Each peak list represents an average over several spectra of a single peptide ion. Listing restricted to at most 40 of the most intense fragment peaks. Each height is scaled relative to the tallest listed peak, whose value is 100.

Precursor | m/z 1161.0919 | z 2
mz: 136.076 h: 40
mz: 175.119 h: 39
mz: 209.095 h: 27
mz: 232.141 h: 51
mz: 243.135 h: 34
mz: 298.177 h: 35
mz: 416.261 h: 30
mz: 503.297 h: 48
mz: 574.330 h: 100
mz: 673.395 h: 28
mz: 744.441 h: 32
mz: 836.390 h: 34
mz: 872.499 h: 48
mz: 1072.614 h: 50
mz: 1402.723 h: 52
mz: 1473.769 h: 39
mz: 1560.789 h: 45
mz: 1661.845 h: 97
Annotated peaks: y6 at 574.330, y17 at 1661.845, y14 at 1402.723, y2 at 232.141, y11 at 1072.614, y9 at 872.499, y5 at 503.297, y16 at 1560.789, y15 at 1473.769, y1 at 175.119, b3-H2O at 298.177, y8 at 744.441, y4 at 416.261, y7 at 673.395
Proposed sequence: TTLAC(cam)LTSADNTTVQAVASAIGR (almost certain, 99%)
Modified residues: carbamidomethylation on C5
Formula: C95H165N29O36S
Calculated mass: 2320.1693 Da
Cleavages seen: 13 of 22
Order not fixed by the main ion series: T1-L6, D10-T12, T13-V14, A20-I21

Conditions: Derived from Escherichia coli. The fragmentation method was HCD.